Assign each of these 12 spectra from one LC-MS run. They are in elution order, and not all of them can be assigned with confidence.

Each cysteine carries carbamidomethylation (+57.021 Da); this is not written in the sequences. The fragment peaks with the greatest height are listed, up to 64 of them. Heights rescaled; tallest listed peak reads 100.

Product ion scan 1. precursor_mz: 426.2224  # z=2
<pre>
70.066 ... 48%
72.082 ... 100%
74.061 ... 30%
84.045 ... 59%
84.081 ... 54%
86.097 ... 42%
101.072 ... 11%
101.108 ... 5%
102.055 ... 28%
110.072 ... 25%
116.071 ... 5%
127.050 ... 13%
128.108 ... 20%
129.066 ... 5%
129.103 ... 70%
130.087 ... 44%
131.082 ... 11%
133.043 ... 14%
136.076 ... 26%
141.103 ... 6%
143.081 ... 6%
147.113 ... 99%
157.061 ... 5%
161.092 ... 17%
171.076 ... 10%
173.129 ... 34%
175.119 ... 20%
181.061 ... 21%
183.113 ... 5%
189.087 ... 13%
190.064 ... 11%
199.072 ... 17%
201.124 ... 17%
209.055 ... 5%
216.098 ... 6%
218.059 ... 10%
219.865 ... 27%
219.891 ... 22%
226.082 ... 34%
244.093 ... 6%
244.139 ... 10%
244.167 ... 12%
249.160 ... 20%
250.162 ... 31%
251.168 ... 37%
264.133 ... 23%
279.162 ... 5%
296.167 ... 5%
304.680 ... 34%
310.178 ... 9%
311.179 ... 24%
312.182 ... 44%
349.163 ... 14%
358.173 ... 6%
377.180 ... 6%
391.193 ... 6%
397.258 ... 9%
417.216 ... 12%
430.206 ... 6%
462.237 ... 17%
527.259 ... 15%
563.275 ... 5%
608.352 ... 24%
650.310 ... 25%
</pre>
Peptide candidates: no confident match

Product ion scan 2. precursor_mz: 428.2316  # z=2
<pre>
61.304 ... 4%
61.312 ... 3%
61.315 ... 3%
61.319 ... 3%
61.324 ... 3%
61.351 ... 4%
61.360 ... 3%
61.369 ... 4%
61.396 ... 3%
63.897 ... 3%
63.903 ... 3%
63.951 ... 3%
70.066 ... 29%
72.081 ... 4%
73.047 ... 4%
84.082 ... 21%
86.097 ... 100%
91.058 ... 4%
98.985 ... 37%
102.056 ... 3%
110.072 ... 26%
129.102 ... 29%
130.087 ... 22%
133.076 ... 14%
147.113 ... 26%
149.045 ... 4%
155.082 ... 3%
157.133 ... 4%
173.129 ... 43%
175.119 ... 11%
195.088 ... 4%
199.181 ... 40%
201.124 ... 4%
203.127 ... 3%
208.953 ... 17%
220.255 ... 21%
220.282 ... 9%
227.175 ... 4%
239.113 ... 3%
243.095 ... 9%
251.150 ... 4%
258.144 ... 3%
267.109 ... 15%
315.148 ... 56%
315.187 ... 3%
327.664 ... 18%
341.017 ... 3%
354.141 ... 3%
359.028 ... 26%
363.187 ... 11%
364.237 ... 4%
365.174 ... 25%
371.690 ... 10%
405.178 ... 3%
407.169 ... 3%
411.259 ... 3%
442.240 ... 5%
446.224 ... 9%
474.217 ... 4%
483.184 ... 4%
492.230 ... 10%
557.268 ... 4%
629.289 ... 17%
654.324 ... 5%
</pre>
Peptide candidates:
1) LLHESEK [leaning, 80%]
Annotated peaks: 86.097 = immonium L/I | 315.148 = y5^2 | 199.181 = a2 | 129.102 = y1-H2O | 147.113 = y1 | 110.072 = immonium H | 130.087 = y1-NH3 | 84.082 = immonium K-NH3 | 629.289 = y5 | 267.109 = internal HE | 363.187 = y3 | 492.230 = y4 | 371.690 = y6^2 | 227.175 = b2 | 251.150 = internal LH | 474.217 = y4-H2O | 364.237 = b3 | 483.184 = internal HESE | 354.141 = internal HES | 239.113 = internal HE-CO | 102.056 = immonium E | 258.144 = y2-H2O

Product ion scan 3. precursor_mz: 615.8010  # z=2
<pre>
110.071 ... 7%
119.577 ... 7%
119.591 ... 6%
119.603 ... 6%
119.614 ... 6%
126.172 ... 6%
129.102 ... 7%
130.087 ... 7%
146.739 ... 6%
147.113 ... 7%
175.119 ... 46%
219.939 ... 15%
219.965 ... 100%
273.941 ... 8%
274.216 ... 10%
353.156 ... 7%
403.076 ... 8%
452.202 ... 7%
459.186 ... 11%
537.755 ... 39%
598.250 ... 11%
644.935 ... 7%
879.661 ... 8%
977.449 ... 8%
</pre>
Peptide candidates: no confident match

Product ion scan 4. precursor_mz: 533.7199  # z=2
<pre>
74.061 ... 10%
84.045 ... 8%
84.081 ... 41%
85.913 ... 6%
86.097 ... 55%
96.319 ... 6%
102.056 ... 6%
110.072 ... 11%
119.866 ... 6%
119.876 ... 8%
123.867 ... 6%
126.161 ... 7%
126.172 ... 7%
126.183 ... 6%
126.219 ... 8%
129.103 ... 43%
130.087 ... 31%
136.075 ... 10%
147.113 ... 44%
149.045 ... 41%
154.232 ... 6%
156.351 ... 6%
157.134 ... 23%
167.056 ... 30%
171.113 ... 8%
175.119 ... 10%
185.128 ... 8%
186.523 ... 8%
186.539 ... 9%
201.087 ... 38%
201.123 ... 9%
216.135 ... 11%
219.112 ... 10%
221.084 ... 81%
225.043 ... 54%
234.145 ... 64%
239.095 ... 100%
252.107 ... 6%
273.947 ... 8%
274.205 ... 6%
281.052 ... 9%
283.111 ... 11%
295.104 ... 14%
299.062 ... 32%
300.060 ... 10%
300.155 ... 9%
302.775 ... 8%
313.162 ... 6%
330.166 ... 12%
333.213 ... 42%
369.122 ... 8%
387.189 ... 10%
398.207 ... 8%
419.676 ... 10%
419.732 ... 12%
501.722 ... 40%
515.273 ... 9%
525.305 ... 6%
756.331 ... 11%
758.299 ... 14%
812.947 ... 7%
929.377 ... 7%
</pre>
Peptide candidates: no confident match

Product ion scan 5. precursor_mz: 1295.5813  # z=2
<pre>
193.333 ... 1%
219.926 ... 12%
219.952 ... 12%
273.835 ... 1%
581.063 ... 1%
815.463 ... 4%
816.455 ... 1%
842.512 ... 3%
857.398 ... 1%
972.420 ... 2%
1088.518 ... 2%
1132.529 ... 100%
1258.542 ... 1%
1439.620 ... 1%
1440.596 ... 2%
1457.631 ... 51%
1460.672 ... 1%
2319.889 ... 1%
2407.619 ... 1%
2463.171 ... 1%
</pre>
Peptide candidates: no reliable match

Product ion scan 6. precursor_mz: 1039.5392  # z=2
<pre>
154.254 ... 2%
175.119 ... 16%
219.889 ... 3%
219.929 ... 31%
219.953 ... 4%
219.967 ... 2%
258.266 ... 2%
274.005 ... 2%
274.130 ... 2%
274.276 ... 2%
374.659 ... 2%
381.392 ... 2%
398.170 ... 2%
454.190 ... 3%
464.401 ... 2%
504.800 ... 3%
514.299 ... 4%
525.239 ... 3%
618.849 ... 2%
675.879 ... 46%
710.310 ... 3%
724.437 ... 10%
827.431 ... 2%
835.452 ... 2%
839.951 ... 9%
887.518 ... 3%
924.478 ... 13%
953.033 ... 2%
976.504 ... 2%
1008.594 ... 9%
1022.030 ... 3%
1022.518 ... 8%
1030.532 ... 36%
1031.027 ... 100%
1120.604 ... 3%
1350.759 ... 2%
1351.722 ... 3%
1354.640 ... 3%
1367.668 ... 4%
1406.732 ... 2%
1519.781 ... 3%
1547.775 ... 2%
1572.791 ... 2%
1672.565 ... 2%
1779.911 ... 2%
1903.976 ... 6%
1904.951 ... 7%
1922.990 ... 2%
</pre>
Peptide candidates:
1) QAAEAAADNVEQRPLPLER [fairly confident, 90%]
Chemical formula: C87H144N28O31
Annotated peaks: 1031.027 = precursor-NH3^2 | 675.879 = y11^2 | 1030.532 = precursor-H2O^2 | 175.119 = y1 | 724.437 = y6 | 1008.594 = y8 | 839.951 = y15^2 | 1903.976 = b18 | 514.299 = y4 | 1120.604 = y9-NH3 | 1354.640 = b13 | 525.239 = b6-NH3 | 454.190 = b5-NH3 | 1519.781 = y13-NH3 | 710.310 = b8-H2O | 1350.759 = y11 | 618.849 = y10^2

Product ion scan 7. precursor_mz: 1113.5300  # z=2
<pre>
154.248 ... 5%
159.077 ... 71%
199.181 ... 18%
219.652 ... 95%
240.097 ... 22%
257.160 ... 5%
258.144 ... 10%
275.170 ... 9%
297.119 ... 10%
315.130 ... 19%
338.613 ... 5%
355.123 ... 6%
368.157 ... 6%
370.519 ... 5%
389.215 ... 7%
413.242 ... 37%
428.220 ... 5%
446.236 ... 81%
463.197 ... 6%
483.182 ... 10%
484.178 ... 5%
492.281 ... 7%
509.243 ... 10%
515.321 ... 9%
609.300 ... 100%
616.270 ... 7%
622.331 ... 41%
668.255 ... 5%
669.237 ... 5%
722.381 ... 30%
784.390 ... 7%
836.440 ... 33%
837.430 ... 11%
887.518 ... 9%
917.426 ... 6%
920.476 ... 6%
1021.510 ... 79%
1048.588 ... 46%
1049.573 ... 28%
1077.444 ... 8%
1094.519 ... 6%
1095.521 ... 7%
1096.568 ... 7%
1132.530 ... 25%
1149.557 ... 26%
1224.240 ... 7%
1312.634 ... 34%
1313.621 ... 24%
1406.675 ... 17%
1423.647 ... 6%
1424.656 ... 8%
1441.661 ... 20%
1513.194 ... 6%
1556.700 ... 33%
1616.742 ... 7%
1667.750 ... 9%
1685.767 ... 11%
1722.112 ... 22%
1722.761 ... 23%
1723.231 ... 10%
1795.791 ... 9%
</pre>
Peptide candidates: no reliable match

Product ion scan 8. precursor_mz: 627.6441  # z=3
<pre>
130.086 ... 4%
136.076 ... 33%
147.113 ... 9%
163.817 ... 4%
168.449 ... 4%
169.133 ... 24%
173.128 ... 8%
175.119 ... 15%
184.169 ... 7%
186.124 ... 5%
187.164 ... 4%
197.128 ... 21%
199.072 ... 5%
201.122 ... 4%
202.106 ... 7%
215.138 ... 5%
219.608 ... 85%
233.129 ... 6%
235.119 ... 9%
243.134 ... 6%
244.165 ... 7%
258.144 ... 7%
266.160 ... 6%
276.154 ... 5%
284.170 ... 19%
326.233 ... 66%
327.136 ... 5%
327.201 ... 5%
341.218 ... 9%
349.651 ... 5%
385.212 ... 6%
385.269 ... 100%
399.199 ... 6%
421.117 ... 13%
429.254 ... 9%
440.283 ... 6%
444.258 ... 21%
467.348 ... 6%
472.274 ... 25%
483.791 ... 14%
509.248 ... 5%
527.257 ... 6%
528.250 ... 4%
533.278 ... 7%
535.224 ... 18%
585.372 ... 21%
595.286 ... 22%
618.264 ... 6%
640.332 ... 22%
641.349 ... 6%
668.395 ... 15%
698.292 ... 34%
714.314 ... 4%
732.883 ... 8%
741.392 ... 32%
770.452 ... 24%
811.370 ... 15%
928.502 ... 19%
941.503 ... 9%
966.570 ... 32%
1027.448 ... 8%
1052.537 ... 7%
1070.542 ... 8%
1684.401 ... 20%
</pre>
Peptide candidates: no peptide assigned

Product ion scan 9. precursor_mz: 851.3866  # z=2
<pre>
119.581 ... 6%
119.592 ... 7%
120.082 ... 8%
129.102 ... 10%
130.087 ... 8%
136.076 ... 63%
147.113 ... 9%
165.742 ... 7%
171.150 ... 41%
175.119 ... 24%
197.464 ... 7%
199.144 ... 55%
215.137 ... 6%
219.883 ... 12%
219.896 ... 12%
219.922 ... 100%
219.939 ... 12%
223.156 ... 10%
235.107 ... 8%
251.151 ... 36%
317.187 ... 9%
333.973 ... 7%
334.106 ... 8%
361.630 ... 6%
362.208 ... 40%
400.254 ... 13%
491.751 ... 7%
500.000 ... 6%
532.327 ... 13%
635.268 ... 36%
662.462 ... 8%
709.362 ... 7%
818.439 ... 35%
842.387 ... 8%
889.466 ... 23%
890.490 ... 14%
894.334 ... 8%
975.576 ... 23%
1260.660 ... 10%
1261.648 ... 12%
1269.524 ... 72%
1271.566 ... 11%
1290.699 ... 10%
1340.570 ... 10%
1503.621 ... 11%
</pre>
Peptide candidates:
1) VVYAPSDEWYDETK [fairly confident, 85%]
Chemical formula: C78H108N16O27
Annotated peaks: 1269.524 = y10 | 136.076 = immonium Y | 199.144 = b2 | 171.150 = a2 | 362.208 = b3 | 635.268 = y10^2 | 1503.621 = y12 | 1340.570 = y11 | 129.102 = y1-H2O | 147.113 = y1 | 235.107 = internal YA | 842.387 = precursor-H2O^2 | 130.087 = y1-NH3

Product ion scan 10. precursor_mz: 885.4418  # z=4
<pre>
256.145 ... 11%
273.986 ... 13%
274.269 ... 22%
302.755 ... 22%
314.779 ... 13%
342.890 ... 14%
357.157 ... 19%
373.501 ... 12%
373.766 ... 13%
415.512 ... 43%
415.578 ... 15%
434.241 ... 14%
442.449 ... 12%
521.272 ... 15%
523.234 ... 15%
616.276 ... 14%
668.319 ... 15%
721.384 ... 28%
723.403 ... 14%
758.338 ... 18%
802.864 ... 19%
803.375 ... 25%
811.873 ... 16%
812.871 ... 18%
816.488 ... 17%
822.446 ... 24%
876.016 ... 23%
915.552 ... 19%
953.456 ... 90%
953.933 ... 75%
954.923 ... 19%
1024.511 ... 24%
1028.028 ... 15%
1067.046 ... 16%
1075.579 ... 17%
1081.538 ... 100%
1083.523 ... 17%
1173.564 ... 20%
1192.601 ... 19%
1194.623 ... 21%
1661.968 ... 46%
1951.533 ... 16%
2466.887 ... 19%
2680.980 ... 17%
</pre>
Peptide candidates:
1) STHSNHPFHLVDYSPWPLTGAIGAMTTVSGMVK [fairly confident, 85%]
Chemical formula: C159H240N42O46S2
Annotated peaks: 1081.538 = y11 | 953.456 = b16^2 | 721.384 = y7 | 822.446 = y8 | 1024.511 = y10 | 1194.623 = y12 | 802.864 = b14-H2O^2 | 811.873 = b14^2 | 521.272 = y5 | 523.234 = b9^2 | 668.319 = b17^3 | 434.241 = y4

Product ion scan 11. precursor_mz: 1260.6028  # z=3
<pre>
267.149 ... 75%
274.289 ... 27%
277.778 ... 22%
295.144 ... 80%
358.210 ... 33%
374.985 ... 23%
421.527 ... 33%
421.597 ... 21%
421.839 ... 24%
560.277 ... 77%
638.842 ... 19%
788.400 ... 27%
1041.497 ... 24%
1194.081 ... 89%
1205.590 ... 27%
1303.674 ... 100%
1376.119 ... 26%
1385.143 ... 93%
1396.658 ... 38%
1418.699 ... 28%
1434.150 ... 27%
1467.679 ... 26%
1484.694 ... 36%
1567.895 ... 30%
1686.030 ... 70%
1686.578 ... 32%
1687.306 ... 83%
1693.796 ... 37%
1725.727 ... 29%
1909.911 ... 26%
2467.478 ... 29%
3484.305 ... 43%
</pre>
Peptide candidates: unidentified

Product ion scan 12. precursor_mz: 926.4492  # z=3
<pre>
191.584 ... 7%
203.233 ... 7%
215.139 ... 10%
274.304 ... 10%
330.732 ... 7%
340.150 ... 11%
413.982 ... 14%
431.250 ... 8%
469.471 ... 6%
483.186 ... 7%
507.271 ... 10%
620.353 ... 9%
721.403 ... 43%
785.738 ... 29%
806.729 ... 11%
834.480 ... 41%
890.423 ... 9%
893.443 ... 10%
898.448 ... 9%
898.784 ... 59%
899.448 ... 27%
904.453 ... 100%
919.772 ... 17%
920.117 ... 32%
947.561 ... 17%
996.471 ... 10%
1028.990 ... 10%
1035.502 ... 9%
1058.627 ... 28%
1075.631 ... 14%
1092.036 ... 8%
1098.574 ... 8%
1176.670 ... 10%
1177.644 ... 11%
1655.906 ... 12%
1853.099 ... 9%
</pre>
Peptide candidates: no confident match

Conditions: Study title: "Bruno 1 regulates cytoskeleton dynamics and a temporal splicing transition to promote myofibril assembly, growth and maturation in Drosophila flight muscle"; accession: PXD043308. This sample is of Drosophila melanogaster origin. The sample: material: flight muscle. Protease used: trypsin. The instrument was Q Exactive HF, and the fragmentation method was HCD.